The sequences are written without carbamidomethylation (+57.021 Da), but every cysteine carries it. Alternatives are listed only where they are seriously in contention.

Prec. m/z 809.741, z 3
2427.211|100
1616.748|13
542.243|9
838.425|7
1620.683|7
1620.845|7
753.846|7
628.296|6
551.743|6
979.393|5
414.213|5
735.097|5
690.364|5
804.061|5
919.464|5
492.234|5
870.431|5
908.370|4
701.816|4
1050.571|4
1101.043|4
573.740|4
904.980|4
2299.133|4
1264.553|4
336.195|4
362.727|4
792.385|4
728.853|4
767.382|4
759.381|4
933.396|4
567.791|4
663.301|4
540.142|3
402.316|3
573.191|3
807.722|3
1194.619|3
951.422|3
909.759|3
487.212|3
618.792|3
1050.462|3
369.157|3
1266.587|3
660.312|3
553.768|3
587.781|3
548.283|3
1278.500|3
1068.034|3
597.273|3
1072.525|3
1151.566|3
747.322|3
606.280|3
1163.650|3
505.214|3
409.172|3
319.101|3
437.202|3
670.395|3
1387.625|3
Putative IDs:
1) NLQRPLQAELCYNHVVESEK (0.90)
Mods: only the fixed ones
Chemical formula: C104H167N31O34S
Monoisotopic mass: 2426.2012 Da
Backbone bonds with an ion: 6 of 19
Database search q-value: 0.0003
Taxon: Homo sapiens
Observed mass: 2426.201 Da
Order not fixed by the main ion series: N1-A8, C11-N13, E17-K20
Assigned peaks: 2427.21 (p), 753.85 (y_12^2+), 414.21 (y_7^2+), 690.36 (y_6), 804.06 (p-NH3^3+), 492.23 (y_4), 1050.57 (b_9), 1264.55 (y_10), 792.39 (b_13-NH3^2+), 1068.03 (b_18-NH3^2+), 1163.65 (b_10)

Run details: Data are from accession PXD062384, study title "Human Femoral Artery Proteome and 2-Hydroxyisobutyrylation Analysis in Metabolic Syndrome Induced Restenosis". The biological material was derived from Homo sapiens. The study examines how metabolic syndrome relates to restenosis after stenting in peripheral arterial disease, profiling the proteome and lysine 2-hydroxyisobutyrylation (Khib) in human femoral artery tissue. Whole-proteome and Khib-modified peptide analyses were performed on restenotic vessels from patients with and without metabolic syndrome. The proteins had been digested by trypsin. Instrument = timsTOF Pro. Multiply charged fragments may be listed at their singly charged m/z, since the data were charge-deconvoluted.